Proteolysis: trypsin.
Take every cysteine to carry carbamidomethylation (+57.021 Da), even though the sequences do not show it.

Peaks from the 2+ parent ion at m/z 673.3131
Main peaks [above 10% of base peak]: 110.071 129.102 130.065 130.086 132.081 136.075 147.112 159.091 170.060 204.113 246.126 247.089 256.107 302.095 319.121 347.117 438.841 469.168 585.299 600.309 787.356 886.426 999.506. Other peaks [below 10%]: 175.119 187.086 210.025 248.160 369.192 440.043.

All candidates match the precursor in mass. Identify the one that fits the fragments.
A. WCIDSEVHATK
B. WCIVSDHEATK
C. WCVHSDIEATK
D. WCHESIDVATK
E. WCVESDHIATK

Candidate B. Matched b and y fragment ions: 5 for A, 7 for B, 4 for C, 4 for D and 4 for E.

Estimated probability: 0.99
Assigned peaks: 110.071: immonium H, 129.102: y(1)-H2O, 130.086: y(1)-NH3, 147.112: y(1), 159.091: immonium W, 248.160: y(2), 319.121: a(2), 347.117: b(2), 469.168: internal SDHE, 585.299: y(5), 787.356: y(7), 886.426: y(8), 999.506: y(9)